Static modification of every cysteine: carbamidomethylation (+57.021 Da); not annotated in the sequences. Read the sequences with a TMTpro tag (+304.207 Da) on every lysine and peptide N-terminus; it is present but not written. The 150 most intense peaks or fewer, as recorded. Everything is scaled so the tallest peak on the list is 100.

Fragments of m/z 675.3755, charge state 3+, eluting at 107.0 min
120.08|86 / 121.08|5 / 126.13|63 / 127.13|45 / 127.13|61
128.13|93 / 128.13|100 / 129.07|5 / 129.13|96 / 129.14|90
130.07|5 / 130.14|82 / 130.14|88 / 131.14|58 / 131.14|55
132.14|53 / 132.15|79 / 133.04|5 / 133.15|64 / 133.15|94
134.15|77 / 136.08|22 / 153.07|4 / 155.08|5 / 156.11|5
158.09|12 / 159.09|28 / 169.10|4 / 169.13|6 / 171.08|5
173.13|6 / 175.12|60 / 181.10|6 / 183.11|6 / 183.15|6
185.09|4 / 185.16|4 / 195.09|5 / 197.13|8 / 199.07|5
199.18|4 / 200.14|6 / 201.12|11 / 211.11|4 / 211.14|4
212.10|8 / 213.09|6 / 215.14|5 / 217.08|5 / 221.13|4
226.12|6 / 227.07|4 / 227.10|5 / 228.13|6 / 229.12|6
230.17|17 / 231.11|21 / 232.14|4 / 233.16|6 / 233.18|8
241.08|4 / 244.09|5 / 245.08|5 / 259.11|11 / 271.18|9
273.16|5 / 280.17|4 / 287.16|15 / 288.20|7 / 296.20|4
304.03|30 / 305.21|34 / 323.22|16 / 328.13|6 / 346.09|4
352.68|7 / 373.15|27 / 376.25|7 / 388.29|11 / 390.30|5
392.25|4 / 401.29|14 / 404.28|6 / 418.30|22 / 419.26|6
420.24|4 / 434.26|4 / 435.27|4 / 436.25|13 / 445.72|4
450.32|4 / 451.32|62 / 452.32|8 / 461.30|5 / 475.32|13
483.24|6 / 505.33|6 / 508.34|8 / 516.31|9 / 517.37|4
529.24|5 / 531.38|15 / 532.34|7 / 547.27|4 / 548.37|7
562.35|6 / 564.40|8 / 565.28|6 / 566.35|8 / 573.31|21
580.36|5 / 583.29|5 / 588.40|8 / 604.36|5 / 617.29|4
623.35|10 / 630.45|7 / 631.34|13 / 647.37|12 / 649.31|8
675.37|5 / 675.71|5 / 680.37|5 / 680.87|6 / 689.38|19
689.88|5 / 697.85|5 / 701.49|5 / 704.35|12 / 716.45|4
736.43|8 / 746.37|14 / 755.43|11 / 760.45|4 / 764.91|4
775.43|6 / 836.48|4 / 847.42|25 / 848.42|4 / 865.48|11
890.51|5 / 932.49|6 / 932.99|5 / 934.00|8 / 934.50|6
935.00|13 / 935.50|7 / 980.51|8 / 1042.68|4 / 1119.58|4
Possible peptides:
  NLDQLRDELSTFIR (0.99)
Calculated monoisotopic mass: 2023.1023 Da
Share of listed intensity explained: 62%
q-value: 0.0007
Taxon: Rattus norvegicus
What each peak is:
mz,ion
128.13,tag reporter
129.13,tag reporter
133.15,tag reporter
128.13,tag reporter
129.14,tag reporter
130.14,tag reporter
120.08,imm. F
130.14,tag reporter
132.15,tag reporter
134.15,tag reporter
133.15,tag reporter
126.13,tag reporter
127.13,tag reporter
175.12,y1
131.14,tag reporter
131.14,tag reporter
132.14,tag reporter
127.13,tag reporter
305.21,tag ion
689.38,y11^2+
647.37,b3
158.09,y1-NH3
865.48,y7
623.35,y5
271.18,y2-NH3
980.51,y8
736.43,y6
532.34,b2
288.20,y2
775.43,b4
419.26,b1
680.87,y11-NH3^2+
680.37,y11-H2O^2+
121.08,imm. F isotope
675.71,precursor^3+ isotope
675.37,precursor^3+
689.88,y11^2+ isotope
435.27,y3
1119.58,y9-NH3

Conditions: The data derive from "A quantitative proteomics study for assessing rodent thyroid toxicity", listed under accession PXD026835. The material is from Rattus norvegicus. Conditions of this sample: strain: Wistar (RjHan:WI), male; material: liver; fraction: 2. Enzyme: trypsin. Spectra were recorded on Q Exactive HF using HCD fragmentation.